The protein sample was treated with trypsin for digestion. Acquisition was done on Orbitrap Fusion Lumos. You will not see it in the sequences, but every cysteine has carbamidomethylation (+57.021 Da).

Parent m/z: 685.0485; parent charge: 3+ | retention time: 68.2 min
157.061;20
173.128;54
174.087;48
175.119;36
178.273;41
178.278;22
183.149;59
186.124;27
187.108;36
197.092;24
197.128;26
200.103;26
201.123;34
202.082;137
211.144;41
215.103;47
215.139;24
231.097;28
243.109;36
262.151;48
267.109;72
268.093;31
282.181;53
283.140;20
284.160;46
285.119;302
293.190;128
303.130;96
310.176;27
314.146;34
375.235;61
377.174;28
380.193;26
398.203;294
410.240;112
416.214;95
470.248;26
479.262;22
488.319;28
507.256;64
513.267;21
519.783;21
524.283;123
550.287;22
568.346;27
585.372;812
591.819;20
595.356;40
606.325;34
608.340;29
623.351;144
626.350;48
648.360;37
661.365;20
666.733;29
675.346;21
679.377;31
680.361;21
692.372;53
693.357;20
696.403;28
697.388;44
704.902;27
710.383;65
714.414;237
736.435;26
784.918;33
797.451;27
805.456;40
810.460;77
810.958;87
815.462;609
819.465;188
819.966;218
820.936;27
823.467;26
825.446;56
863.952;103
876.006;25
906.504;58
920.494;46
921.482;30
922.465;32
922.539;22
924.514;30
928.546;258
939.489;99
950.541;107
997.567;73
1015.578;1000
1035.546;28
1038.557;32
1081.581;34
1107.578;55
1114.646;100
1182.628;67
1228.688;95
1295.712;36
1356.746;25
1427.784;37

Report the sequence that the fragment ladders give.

At charge 3+, a precursor m/z of 685.0485 gives a neutral mass of 2052.124 Da.

y fragments, read from the C-terminus, starting with one water and one proton (19.018):
y1 175.119: +156.101 = R
y2 262.151: +87.032 = S
y3 375.235: +113.084 = L/I
y4 488.319: +113.084 = L/I
y5 585.372: +97.053 = P
y6 714.414: +129.042 = E
y7 815.462: +101.048 = T
y8 928.546: +113.084 = L/I
y9 1015.578: +87.032 = S
y10 1114.646: +99.068 = V
y11 1228.688: +114.042 = N
y12 1356.746: +128.058 = Q
y13 1427.784: +71.038 = A
Mass difference, last y ion to MH+: 625.35 = a stretch that the mass alone does not identify

b ions in order from the N-terminus, measured from a proton (1.007):
b2 202.082: +201.075 = a mass that would fit N + S
b3 303.130: +101.048 = T
b4 416.214: +113.084 = L/I
b5 513.267: +97.053 = P
b6 626.350: +113.083 = L/I
b7 697.388: +71.038 = A
b8 825.446: +128.058 = Q
b9 939.489: +114.043 = N
b10 1038.557: +99.068 = V

These steps get as far as [201.075 Da]TLPLAQNVSLTEPLLSR, leaving the gaps open. L = Leu or Ile.

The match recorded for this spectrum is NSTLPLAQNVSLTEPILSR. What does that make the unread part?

Gap 201.075 -> NS (201.075)
The peptide's calculated mass is 2052.122 Da.

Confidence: 99%
Peaks accounted for: 173.128 [internal-SL-CO], 174.087 [a2+], 175.119 [y1+], 183.149 [internal-LP-CO], 187.108 [internal-VS], 197.128 [internal-TL-H2O], 200.103 [internal-AQ], 201.123 [internal-SL], 202.082 [b2+], 211.144 [internal-LP], 215.139 [internal-TL], 231.097 [internal-TE], 243.109 [internal-QN], 262.151 [y2+], 282.181 [internal-PLA], 285.119 [b3-H2O+], 293.190 [y5++], 303.130 [b3+], 314.146 [internal-AQN], 375.235 [y3+], 398.203 [b4-H2O+], 410.240 [internal-PLAQ], 416.214 [b4+], 488.319 [y4+], 513.267 [b5+], 524.283 [internal-PLAQN], 568.346 [y5-NH3+], 585.372 [y5+], 608.340 [b6-H2O+], 623.351 [internal-PLAQNV], 626.350 [b6+], 679.377 [p-NH3+++], 680.361 [b7-NH3+], 696.403 [y6-H2O+], 697.388 [b7+], 714.414 [y6+], 797.451 [y7-H2O+], 810.460 [y15-H2O++], 810.958 [y15-NH3++], 815.462 [y7+], 819.465 [y15++], 819.966 [y15++ 13C], 825.446 [b8+], 876.006 [y16++], 921.482 [b9-H2O+], 922.465 [b9-NH3+], 928.546 [y8+], 939.489 [b9+], 997.567 [y9-H2O+], 1015.578 [y9+], 1038.557 [b10+], 1107.578 [b11-H2O+], 1114.646 [y10+], 1228.688 [y11+], 1356.746 [y12+], 1427.784 [y13+]